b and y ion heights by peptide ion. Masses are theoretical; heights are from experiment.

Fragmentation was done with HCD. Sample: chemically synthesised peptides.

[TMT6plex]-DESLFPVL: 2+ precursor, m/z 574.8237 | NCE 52
[
132.102 [2.0] = y1
231.170 [6.0] = y2
328.223 [2.0] = y3
345.197 [29.0] = b1
474.240 [53.0] = b2
561.272 [100.0] = b3
674.356 [28.0] = b4
821.424 [3.0] = b5
]

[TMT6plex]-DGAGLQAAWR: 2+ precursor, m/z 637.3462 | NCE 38
[
175.119 [100.0] = y1
345.197 [51.0] = b1
361.198 [10.0] = y2
402.219 [16.0] = b2
432.235 [9.0] = y3
473.256 [20.0] = b3
503.272 [12.0] = y4
530.277 [59.0] = b4
631.331 [7.0] = y5
643.361 [54.0] = b5
744.415 [8.0] = y6
771.420 [45.0] = b6
801.437 [11.0] = y7
842.457 [45.0] = b7
872.474 [7.0] = y8
913.494 [44.0] = b8
929.495 [65.0] = y9
]

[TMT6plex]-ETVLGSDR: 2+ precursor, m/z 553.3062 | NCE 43
[
175.119 [100.0] = y1
290.146 [6.0] = y2
359.213 [27.0] = b1
377.178 [4.0] = y3
434.199 [11.0] = y4
460.260 [35.0] = b2
547.283 [10.0] = y5
559.329 [48.0] = b3
646.352 [7.0] = y6
672.413 [17.0] = b4
729.434 [16.0] = b5
747.400 [19.0] = y7
816.466 [4.0] = b6
931.493 [12.0] = b7
]

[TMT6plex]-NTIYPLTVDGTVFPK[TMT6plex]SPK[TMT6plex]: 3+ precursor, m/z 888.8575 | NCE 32
[
344.213 [14.0] = b1
376.276 [14.0] = y1
445.261 [21.0] = b2
473.328 [28.0] = y2
507.839 [85.0] = y5++
558.345 [56.0] = b3
560.361 [16.0] = y3
581.373 [72.0] = y6++
630.908 [14.0] = y7++
681.431 [6.0] = y8++
709.942 [80.0] = y9++
721.408 [100.0] = b4
767.456 [12.0] = y10++
816.990 [6.0] = y11++
917.618 [5.0] = y4
931.545 [17.0] = b6
972.582 [40.0] = y14++
1014.671 [58.0] = y5
1032.593 [13.0] = b7
1053.106 [5.0] = b15++
1054.114 [20.0] = y15++
1096.622 [7.0] = b16++
1131.661 [5.0] = b8
1161.740 [30.0] = y6
1246.688 [16.0] = b9
1260.808 [6.0] = y7
1404.757 [4.0] = b11
]

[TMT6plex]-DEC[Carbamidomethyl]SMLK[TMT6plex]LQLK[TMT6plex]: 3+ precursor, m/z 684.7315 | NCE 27
[
345.197 [33.0] = b1
376.276 [50.0] = y1
474.240 [26.0] = b2
489.360 [36.0] = y2
544.384 [24.0] = y5++
600.926 [18.0] = y6++
617.418 [42.0] = y3
634.270 [6.0] = b3
661.846 [100.0] = b7++
666.446 [11.0] = y7++
709.962 [18.0] = y8++
718.388 [61.0] = b8++
721.302 [8.0] = b4
730.502 [34.0] = y4
782.417 [46.0] = b9++
789.977 [25.0] = y9++
838.959 [29.0] = b10++
852.343 [7.0] = b5
854.499 [31.0] = y10++
965.427 [7.0] = b6
]

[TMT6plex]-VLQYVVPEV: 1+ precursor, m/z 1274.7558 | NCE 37
[
329.239 [50.0] = b1
344.182 [6.0] = y3
442.323 [43.0] = b2
570.381 [100.0] = b3
733.445 [96.0] = b4
832.513 [46.0] = b5
931.581 [8.0] = b6
]

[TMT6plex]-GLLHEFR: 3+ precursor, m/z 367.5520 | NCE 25
[
175.119 [11.0] = y1
287.192 [11.0] = b1
294.648 [66.0] = y4++
322.187 [43.0] = y2
325.713 [21.0] = b4++
351.190 [4.0] = y5++
390.234 [10.0] = b5++
400.276 [78.0] = b2
407.732 [1.0] = y6++
451.230 [78.0] = y3
463.768 [2.0] = b6++
513.360 [100.0] = b3
588.289 [38.0] = y4
650.419 [2.0] = b4
701.373 [4.0] = y5
]